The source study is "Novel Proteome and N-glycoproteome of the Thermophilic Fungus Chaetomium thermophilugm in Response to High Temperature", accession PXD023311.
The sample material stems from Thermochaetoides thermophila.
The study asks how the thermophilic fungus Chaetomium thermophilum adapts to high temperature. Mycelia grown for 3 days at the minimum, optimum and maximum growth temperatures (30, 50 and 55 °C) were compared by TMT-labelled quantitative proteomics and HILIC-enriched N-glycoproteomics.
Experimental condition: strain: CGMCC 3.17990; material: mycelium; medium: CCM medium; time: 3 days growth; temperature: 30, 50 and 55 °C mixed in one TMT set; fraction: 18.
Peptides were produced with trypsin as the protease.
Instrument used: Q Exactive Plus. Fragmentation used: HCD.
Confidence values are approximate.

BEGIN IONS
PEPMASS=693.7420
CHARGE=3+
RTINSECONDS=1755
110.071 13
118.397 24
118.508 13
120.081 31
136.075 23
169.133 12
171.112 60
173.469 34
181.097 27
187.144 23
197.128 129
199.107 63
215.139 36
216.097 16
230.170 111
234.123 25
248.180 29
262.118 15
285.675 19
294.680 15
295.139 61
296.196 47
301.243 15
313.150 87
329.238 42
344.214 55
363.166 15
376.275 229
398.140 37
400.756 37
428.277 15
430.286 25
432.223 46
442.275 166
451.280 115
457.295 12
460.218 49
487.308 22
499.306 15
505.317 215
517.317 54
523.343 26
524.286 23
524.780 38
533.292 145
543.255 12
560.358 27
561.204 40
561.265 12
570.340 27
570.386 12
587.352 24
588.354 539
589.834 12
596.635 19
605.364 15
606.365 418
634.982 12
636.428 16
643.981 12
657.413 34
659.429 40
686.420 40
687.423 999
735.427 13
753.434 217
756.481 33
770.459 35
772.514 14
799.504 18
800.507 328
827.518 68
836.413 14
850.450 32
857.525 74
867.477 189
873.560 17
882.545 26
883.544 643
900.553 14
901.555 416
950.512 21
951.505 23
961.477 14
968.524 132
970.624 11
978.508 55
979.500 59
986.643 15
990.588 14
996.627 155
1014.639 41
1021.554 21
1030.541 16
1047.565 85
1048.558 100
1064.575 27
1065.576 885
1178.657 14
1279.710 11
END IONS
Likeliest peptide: [+229.1629]-VTSAVITIPTNFTEK[+229.1629]
Confidence in the match: confident, 99%
Calculated mass: 2078.2029 Da
Share of listed intensity explained: 83%
From protein: Putative heat shock protein (CTHT_0008010, G0RZX9)
Organism: Chaetomium thermophilum
Residues the ladder does not order: none
Annotation: immonium F = 120.081 | internal AV = 171.112 | internal PT-H2O = 181.097 | internal IT-CO = 187.144 | internal IT-H2O = 197.128 | internal PT = 199.107 | internal IT = 215.139 | internal TN = 216.097 | whole tag = 230.170 | internal NF-CO = 234.123 | internal NF = 262.118 | y3-H2O++ = 294.680 | internal PTN-H2O = 295.139 | a1 = 301.243 | internal PTN = 313.150 | b1 = 329.238 | internal TNF = 363.166 | y1 = 376.275 | b2 = 430.286 | internal PTNF = 460.218 | y2-H2O = 487.308 | b3-H2O = 499.306 | y2 = 505.317 | b3 = 517.317 | y7-H2O++ = 524.286 | y7-NH3++ = 524.780 | y7++ = 533.292 | a4 = 560.358 | internal PTNFT = 561.265 | b4-H2O = 570.340 | b4 = 588.354 | y8++ = 589.834 | y3 = 606.365 | a5 = 659.429 | b5 = 687.423 | y4-H2O = 735.427 | y4 = 753.434 | a6 = 772.514 | b6 = 800.507 | y5-NH3 = 850.450 | y5 = 867.477 | a7 = 873.560 | b7-H2O = 883.544 | b7 = 901.555 | y6-H2O = 950.512 | y6-NH3 = 951.505 | y6 = 968.524 | a8 = 986.643 | b8-H2O = 996.627 | b8 = 1014.639 | y7-H2O = 1047.565 | y7-NH3 = 1048.558 | y7 = 1065.576 | y8 = 1178.657 | y9 = 1279.710